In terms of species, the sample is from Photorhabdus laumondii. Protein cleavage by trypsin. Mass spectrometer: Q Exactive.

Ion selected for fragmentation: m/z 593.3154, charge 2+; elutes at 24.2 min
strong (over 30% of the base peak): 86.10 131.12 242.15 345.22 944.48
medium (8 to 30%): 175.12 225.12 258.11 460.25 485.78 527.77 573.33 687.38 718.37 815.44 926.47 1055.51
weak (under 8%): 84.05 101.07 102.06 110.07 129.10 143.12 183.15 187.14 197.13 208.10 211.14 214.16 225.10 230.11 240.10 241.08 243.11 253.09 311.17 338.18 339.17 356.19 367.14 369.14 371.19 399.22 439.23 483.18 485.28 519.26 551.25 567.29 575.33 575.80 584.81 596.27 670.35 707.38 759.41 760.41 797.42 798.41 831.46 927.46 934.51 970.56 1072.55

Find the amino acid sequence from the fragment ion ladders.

Neutral precursor mass: 1184.616 Da, from m/z 593.3154 at charge 2+.

y series from the C-terminal end, starting value H2O + H+ (19.018):
y1 175.12: +156.10 = R
y3 345.22: +170.10 = possibly A + V, or G + L/I (order not shown)
y4 460.25: +115.03 = D
y5 573.33: +113.08 = L/I
y6 687.38: +114.05 = N
y7 815.44: +128.06 = Q
y8 944.48: +129.04 = E
y9 1072.55: +128.07 = Q
Delta (MH+ - last y): 113.07 = L/I

b series from the N-terminal end, starting value H+ (1.007):
b2 242.15: +241.14 = possibly L/I + Q (order not shown)
b3 371.19: +129.04 = E

These steps get as far as LQEQNLD[170.10 Da]R, leaving the gaps open. Read L as L or I.

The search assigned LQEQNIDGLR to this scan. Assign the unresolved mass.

The gap of 170.10 is GL, calculated 170.106.
Its calculated mass is 1184.615 Da, and the precursor gives 1184.616.

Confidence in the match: confident
Peak labels:
175.12: y1
345.22: y3
460.25: y4
573.33: y5
687.38: y6
815.44: y7
944.48: y8
1072.55: y9
242.15: b2
371.19: b3
670.35: y6-NH3
797.42: y7-H2O
798.41: y7-NH3
399.22: y7-H2O++
926.47: y8-H2O
927.46: y8-NH3
1055.51: y9-NH3
527.77: y9-H2O++
225.12: b2-NH3
596.27: b5-NH3
214.16: a2
230.11: int QE-CO
240.10: int QE-H2O
243.11: int QN
258.11: int QE
356.19: int QNI
84.05: Imm-E-H2O
86.10: Imm-L/I
101.07: Imm-Q
102.06: Imm-E